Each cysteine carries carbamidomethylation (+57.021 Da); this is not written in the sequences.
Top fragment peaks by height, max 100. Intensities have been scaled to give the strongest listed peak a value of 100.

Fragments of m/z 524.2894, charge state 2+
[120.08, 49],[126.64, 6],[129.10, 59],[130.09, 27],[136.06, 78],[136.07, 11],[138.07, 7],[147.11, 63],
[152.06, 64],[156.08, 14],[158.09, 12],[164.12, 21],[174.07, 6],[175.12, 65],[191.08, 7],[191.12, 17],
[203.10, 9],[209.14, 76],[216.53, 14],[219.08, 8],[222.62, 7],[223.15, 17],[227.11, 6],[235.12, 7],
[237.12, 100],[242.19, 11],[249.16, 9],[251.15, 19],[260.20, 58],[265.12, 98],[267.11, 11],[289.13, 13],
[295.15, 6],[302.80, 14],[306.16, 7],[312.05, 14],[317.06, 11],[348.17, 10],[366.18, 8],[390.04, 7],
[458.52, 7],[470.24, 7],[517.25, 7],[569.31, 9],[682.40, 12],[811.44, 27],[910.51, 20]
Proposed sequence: HVEIVSAHR (0.99)
Chemical formula: C45H74N16O13
Intensity explained: 23%
Source protein: N5-carboxyaminoimidazole ribonucleotide mutase (purE, B4F1M9)
Cleavage: one end was not made by the enzyme
Interpreted peaks: {"175.12": "y1", "470.24": "y4", "569.31": "y5", "682.40": "y6", "811.44": "y7", "910.51": "y8", "366.18": "b3", "158.09": "y1-NH3", "295.15": "y2-NH3", "227.11": "y4-NH3 2+", "348.17": "b3-H2O", "209.14": "a2"}

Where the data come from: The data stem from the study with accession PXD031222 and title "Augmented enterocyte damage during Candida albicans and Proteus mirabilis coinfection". Organisms in this study: Candida albicans and Proteus mirabilis HI4320. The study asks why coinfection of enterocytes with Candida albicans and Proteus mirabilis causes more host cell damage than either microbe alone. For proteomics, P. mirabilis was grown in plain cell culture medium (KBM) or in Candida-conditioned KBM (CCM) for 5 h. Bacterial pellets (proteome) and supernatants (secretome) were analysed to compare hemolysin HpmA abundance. Proteins were proteolysed with trypsin. Data acquired on Q Exactive HF.